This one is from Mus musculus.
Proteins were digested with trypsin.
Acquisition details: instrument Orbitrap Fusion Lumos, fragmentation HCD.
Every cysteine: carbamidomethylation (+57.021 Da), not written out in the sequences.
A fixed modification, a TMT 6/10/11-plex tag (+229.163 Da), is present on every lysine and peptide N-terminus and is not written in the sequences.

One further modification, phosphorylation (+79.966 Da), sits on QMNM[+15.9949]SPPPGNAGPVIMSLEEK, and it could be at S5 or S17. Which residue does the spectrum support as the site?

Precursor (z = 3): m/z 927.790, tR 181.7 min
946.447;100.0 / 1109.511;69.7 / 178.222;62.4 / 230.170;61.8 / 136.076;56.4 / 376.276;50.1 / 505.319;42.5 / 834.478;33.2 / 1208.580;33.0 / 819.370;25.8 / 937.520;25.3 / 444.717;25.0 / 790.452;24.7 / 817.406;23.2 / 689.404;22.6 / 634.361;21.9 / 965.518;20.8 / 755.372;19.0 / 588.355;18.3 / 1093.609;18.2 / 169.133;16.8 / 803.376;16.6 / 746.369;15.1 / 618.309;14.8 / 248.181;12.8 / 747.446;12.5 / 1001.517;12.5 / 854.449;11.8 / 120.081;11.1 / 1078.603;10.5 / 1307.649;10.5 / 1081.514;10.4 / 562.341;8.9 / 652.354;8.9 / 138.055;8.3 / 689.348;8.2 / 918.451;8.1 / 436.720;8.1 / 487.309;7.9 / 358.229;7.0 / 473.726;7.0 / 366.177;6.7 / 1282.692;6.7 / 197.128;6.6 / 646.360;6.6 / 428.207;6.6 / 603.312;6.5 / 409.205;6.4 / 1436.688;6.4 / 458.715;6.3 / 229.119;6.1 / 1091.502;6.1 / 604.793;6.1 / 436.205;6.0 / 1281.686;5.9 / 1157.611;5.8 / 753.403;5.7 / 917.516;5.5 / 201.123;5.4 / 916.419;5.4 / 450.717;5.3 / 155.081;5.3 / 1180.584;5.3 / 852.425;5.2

y5 at 834.478, y6 at 965.518 and y7 at 1078.603 will fit S5 but will not fit S17. The site is S5, that is, QMNM[+15.9949]S[+79.9663]PPPGNAGPVIMSLEEK.

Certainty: probable, 95%
Fragment matches:
- 230.170: intact tag
- 358.229: b1
- 366.177: internal PPGN
- 376.276: y1
- 487.309: y2-H2O
- 505.319: y2
- 603.312: b3
- 634.361: y3
- 747.446: y4
- 819.370: b5-H3PO4
- 834.478: y5
- 916.419: b6-H3PO4
- 965.518: y6
- 1078.603: y7
- 1081.514: y18-NH3++